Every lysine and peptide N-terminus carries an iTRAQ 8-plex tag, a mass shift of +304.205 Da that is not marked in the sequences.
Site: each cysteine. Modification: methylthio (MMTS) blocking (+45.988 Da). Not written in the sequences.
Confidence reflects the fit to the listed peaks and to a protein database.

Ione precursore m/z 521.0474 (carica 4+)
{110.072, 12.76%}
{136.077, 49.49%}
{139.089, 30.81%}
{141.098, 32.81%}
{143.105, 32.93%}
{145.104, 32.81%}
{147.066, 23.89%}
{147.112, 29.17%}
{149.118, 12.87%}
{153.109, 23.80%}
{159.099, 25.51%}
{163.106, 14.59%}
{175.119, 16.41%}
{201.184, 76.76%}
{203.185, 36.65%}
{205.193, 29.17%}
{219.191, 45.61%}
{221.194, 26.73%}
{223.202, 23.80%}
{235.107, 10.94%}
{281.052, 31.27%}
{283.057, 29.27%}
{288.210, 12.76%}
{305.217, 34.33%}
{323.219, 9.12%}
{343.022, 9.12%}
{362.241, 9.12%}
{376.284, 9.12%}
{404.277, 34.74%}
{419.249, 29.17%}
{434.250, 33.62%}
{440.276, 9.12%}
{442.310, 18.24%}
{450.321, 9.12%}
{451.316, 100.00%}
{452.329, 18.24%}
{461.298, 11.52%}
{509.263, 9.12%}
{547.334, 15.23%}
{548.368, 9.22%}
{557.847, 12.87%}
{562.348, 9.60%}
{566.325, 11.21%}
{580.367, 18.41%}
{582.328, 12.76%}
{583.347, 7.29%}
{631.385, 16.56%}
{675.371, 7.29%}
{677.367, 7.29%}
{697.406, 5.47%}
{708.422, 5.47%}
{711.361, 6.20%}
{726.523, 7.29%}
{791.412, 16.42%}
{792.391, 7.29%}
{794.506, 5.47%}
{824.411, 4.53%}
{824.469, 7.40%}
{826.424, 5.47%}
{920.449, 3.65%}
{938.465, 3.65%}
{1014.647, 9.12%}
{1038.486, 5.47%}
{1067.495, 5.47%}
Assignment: ELEDFEMKK
Certainty: near certain, 99%
Modified residues: only the fixed ones | Theoretical neutral mass: 2080.1643 Da | Mass error: -1.8 ppm | Intensity explained: 17% | Bond coverage: 7 of 8 | From protein: ATP-binding cassette sub-family F member 2 (ABCF2, Q9UG63) | Organism: Homo sapiens | Residues the ladder does not order: E3-D4
Peak labels:
- 434.250: b(1)
- 442.310: y(2)²⁺
- 451.316: y(1)
- 547.334: b(2)
- 791.412: b(4)
- 824.469: y(8)²⁺
- 920.449: b(5)-H2O
- 938.465: b(5)
- 1014.647: y(3)
- 1067.495: b(6)

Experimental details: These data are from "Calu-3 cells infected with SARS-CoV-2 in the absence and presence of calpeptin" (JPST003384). Organism: Homo sapiens. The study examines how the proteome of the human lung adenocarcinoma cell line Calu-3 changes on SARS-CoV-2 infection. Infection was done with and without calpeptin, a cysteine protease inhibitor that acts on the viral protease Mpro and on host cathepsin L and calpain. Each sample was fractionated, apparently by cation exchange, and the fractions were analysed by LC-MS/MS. Sample details: strain: Calu-3; material: cells. Protease: trypsin. Mass spectrometer: TripleTOF 5600.